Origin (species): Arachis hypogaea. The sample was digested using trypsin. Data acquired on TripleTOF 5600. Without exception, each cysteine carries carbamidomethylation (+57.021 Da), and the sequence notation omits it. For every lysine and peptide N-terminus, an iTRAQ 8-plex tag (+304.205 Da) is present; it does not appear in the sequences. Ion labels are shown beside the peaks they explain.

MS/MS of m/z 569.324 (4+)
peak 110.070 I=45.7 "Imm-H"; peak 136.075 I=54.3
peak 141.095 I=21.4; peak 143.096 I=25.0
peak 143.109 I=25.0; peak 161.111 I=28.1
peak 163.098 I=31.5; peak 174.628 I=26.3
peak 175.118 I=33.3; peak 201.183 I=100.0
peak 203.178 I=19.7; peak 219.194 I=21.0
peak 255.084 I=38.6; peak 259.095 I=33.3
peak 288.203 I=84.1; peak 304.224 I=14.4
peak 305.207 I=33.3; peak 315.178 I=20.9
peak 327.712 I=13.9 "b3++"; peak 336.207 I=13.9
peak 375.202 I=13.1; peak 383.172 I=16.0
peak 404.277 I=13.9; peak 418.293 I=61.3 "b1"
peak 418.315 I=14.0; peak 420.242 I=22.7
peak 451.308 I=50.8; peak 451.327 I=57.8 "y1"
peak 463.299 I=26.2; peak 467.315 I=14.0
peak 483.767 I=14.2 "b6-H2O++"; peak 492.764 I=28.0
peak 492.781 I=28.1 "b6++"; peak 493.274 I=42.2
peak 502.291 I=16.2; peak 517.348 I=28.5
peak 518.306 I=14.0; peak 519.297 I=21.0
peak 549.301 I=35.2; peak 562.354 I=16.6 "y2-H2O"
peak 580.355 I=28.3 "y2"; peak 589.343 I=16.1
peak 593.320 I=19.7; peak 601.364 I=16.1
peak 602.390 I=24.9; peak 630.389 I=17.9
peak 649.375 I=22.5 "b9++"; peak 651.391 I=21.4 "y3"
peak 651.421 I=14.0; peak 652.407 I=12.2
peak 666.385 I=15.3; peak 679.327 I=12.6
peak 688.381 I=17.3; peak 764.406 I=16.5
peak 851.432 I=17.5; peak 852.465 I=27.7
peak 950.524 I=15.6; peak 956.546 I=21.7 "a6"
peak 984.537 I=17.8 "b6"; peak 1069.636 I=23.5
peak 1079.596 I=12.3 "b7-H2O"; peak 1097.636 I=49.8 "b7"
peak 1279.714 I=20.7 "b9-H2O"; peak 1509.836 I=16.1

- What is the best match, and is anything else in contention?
  IVHSENLISNVIAEK
P(correct): 0.99
Not ruled out: none

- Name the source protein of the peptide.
  Uncharacterized protein (Ahy_B03g062459, A0A444ZUC3), residues 590 to 604; the same sequence is also encoded elsewhere (other genes: 1).